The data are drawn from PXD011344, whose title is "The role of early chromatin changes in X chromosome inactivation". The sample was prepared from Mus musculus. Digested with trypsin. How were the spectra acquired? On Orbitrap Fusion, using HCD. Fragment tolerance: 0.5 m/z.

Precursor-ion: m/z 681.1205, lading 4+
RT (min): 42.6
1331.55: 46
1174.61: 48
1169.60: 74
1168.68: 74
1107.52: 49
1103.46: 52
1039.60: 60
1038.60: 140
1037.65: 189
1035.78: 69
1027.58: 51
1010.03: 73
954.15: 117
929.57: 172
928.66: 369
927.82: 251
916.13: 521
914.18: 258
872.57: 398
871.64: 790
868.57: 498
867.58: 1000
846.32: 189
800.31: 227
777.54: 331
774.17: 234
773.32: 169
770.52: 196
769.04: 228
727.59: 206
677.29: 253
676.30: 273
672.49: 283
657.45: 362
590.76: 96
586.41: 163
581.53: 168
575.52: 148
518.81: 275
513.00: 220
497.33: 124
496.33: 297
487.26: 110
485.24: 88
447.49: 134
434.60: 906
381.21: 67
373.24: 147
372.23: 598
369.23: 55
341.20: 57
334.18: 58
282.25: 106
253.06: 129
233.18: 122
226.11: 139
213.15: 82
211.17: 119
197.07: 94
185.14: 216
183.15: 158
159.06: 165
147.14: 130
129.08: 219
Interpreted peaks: y1 147.14, y3 372.23, y4 487.26, y5 586.41, y6 657.45, y7 770.52, y8 867.58, y8(2+) 434.60, y10 1037.65, b2 197.07, b3 334.18, b4(2+) 211.17, b13(3+) 447.49, b14(3+) 485.24, b15(2+) 777.54, b17(2+) 871.64, b17(3+) 581.53, b18(2+) 927.82, y1-H2O 129.08, b15(3+) or b10-H2O(2+) 518.81, y3 iso1 373.24, y8 iso1 868.57, y10 iso1 1038.60
Sequence: VPHSEHAKAPMGPLTMGLPLAVDPKK, confident
PTMs: none
Elemental formula: C122H201N33O33S2
Intensity explained: 51%
Bonds covered: 15 of 25
Protein: Nuclear receptor corepressor 2 (Ncor2, Q9WU42)
Species: Mus musculus
Observed mass: 2720.453 Da